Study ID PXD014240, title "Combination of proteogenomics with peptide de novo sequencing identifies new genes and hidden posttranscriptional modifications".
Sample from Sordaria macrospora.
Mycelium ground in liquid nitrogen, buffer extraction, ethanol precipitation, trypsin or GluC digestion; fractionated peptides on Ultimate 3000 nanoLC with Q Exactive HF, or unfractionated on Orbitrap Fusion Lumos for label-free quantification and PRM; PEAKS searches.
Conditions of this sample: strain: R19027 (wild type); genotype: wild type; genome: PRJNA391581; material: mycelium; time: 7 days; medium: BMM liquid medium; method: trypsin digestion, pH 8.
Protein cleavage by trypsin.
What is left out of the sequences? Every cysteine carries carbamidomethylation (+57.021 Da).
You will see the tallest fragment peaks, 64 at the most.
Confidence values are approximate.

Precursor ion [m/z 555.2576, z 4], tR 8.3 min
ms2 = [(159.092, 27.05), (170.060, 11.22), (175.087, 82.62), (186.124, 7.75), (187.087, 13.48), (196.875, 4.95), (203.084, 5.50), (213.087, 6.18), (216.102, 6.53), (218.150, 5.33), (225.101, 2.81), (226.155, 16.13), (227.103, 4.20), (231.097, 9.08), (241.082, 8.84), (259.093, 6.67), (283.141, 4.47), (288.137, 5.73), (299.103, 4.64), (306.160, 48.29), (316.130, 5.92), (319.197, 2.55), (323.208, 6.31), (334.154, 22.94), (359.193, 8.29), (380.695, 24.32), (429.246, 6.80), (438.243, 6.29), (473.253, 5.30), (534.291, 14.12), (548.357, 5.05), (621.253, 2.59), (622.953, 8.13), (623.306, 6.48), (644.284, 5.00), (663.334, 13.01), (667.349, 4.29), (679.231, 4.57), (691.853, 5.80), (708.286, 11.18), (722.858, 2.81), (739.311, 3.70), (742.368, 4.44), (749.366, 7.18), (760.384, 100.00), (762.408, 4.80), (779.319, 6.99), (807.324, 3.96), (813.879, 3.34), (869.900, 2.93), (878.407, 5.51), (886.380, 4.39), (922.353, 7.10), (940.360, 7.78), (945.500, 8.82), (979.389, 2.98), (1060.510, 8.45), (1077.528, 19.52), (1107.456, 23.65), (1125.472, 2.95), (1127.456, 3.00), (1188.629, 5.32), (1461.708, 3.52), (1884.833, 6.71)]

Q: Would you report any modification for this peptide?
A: None to report.

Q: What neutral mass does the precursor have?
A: Using (m/z − 1.00728) × 4, the mass is 2217.001 Da.

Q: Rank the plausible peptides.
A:
1. FWEEEDGHKDGKPESQTAK (prob. 99%)

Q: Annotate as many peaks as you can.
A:
y2 218.15
y3 319.20
y5 534.29
y6 663.33
y7 760.38
y7^2 380.70
y9 945.50
y9^2 473.25
y11 1188.63
y13^2 691.85
y14^2 749.37
y15^2 813.88
y16^2 878.41
y17 1884.83
b2 334.15
b15^2 886.38
y4-H2O 429.25
y7-H2O 742.37
y16-NH3^2 869.90
a2 306.16
int GK 186.12
int KP 226.16
int PE 227.10
int EE-CO 231.10
int EE-H2O 241.08
int EE 259.09
int WE 316.13
imm. W 159.09
Likely co-fragmented peptide: GGQASHSGGFASM[Oxidation]DPDK, 3+, precursor 555.57. Ions: y3 359.19, y5 621.25, y6 708.29, b9 739.31, y7 779.32